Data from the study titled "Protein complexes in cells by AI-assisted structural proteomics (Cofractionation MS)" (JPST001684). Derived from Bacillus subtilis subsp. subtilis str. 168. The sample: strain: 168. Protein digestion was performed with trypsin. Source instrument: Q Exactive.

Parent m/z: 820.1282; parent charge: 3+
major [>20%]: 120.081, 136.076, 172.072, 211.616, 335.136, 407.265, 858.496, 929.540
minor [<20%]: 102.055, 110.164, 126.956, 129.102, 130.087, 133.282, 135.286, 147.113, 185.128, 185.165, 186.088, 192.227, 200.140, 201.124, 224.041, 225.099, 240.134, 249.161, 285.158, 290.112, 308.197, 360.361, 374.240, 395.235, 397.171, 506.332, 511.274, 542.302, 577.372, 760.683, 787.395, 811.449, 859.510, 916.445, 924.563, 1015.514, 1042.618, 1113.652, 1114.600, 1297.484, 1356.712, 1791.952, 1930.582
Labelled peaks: 147.113 y(1), 374.240 y(3), 858.496 y(8), 929.540 y(9), 1042.618 y(10), 1113.652 y(11), 172.072 b(2), 335.136 b(3), 129.102 y(1)-H2O, 130.087 y(1)-NH3, 185.128 int LA, 201.124 int TV, 308.197 int PPL, 407.265 int PPLV, 506.332 int PPLVV, 577.372 int PPLVVA, 136.076 immonium Y
Best hit: GNYLASPPLVVAYALAGTVNINLK (prob. 0.90)
Mods: none | Formula: C114H184N28O32 | Theoretical neutral mass: 2457.3631 Da | Mass error: -0.2 ppm | Matched intensity: 53% | Bond coverage: 8 of 23 | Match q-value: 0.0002 | Species: Bacillus subtilis | Residues whose order the peaks leave open: G1-N2, L4-Y13, G17-I21, N22-L23